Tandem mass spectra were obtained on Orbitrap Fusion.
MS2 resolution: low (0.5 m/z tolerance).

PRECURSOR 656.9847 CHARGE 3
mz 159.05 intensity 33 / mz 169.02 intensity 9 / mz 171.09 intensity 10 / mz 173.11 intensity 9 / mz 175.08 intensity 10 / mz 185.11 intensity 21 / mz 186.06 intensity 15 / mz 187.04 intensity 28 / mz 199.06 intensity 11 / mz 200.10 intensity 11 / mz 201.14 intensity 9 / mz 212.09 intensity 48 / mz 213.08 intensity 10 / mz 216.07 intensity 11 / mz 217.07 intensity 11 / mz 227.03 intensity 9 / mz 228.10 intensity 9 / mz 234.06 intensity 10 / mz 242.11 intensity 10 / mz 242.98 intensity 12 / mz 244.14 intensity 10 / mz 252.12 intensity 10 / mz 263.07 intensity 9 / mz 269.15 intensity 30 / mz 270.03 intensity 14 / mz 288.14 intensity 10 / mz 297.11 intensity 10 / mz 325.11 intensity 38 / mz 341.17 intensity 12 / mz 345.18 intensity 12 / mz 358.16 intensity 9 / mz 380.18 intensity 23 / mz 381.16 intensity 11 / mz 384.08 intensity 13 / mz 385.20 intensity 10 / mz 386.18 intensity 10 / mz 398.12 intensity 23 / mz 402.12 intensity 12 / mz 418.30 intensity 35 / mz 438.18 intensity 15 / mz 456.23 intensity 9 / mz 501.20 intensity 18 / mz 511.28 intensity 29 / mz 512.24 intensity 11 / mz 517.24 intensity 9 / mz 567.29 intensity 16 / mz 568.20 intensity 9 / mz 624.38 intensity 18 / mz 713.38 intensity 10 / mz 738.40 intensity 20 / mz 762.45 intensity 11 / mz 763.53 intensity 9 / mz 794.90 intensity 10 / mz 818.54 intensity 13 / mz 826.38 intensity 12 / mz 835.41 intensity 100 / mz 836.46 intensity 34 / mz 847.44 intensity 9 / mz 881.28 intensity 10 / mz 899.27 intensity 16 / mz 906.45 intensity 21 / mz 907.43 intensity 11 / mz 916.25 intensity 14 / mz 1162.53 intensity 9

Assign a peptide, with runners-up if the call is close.
DATNVGDEGGFAPNILENK[Label:13C(6)15N(2)] - secure

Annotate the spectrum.
159.05  a2
169.02  b2-H2O
187.04  b2
252.12  y2-NH3
269.15  y2
288.14  b3
380.18  y3-H2O
384.08  b4-H2O
398.12  y3
402.12  b4
418.30  y7++
501.20  b5
511.28  y4
512.24  y4 iso1
624.38  y5
738.40  y6
835.41  y7
836.46  y7 iso1
906.45  y8
907.43  y8 iso1
916.25  b10

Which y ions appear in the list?
y2, y3, y4, y5, y6, y7 and y8.